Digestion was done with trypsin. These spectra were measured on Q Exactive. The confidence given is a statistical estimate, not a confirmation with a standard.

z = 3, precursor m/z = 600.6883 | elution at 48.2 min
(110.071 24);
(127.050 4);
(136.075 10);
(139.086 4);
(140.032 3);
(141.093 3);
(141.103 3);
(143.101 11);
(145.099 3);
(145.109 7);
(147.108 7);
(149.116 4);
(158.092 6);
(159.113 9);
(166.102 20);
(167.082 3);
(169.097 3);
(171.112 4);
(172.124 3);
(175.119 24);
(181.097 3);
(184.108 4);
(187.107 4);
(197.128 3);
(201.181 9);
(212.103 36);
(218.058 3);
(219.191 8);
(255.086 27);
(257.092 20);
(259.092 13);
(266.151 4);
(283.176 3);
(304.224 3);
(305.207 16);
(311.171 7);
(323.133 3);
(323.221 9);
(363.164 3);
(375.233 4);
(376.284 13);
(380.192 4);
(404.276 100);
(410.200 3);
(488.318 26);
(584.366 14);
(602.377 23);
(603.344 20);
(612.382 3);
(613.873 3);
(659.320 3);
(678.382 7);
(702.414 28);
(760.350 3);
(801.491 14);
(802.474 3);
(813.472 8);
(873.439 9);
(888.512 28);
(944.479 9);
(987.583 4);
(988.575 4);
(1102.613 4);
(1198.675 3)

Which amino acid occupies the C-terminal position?
The residue is arginine (R).

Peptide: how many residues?
Peptide length = 14 residues.

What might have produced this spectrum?
[iTRAQ8plex]-VPTPNVSVVDLTVR (confidence 99%)

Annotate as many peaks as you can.
158.092 y1-NH3 | 159.113 int(VS-CO) | 169.097 int(VS-H2O) | 175.119 y1 | 184.108 int(PN-CO) | 187.107 int(VS) | 212.103 int(PN) | 311.171 int(PNV) | 375.233 y3 | 376.284 a1 | 404.276 b1 | 410.200 int(PTPN) | 488.318 y4 | 584.366 b3-H2O | 602.377 b3 | 603.344 y5 | 702.414 y6 | 801.491 y7 | 813.472 b5 | 888.512 y8 | 987.583 y9 | 1198.675 y11